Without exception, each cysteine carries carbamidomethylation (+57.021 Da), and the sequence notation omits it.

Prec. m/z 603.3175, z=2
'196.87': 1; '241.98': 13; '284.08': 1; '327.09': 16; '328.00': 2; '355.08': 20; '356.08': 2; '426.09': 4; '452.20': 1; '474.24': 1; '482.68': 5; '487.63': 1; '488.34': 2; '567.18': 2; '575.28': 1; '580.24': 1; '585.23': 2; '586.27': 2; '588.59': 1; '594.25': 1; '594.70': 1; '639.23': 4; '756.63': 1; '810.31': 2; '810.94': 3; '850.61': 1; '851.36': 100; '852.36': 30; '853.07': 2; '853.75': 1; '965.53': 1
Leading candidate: AGLIPDPYFGR
Conf.: highly likely
Chemical formula: C57H84N14O15 | Error: -3.0 ppm | Cleavages seen: 4 of 10 | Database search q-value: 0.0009 | Neutral mass: 1204.620 Da
Ions assigned: 241.98 b3; 327.09 a4; 355.08 b4; 356.08 b4 isotope; 426.09 y7 2+; 452.20 b5; 482.68 y8 2+; 567.18 b6; 639.23 y5; 851.36 y7; 852.36 y7 isotope

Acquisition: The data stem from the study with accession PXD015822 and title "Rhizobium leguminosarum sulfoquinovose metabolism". The biological material was derived from Rhizobium cf. leguminosarum. Recorded for this sample: material: whole cell lysate; treatment: sulfoquinovose. Digested with trypsin. Fragment spectra were generated by CID and measured on LTQ Orbitrap Elite. Low-resolution MS/MS; allow 0.5 m/z on fragment masses.